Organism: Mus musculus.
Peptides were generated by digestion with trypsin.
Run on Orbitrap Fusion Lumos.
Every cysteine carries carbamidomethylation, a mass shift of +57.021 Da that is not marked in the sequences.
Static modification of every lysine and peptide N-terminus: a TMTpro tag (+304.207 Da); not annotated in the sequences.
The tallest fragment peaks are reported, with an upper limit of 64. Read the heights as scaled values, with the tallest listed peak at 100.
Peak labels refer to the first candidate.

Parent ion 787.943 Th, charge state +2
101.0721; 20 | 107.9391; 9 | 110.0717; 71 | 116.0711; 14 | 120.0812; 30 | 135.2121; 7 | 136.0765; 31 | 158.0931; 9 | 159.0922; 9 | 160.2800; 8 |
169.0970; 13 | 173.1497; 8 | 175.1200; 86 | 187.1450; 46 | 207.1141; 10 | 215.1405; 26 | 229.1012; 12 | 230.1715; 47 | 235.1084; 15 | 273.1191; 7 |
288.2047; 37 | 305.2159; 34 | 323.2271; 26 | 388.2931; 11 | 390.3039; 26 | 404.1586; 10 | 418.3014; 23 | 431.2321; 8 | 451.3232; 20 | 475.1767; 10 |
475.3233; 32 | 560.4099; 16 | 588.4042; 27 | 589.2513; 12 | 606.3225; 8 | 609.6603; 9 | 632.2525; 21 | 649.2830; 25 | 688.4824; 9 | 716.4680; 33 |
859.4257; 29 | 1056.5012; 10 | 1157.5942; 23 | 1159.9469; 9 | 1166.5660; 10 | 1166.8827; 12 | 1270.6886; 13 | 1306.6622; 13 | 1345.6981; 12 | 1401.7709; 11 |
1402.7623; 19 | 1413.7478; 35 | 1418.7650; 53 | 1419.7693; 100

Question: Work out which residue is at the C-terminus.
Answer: Arginine [R].

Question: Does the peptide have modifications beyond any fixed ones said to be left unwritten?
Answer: None.

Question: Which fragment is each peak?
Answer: 175.1200 is y1, 649.2830 is y5, 859.4257 is y7, 1157.5942 is y10, 418.3014 is b1, 475.3233 is b2, 588.4042 is b3, 716.4680 is b4, 158.0931 is y1-17, 273.1191 is y2-17, 404.1586 is y3-17, 632.2525 is y5-17, 390.3039 is a1, 560.4099 is a3, 101.0721 is Q immonium, 305.2159 is intact tag

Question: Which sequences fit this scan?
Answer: LGIQPIPMMDR
Match probability: 99%

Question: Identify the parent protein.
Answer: cAMP and cAMP-inhibited cGMP 3',5'-cyclic phosphodiesterase 10A (Pde10a, Q8CA95), residues 700 to 710 (other genes whose proteins hold it: 1).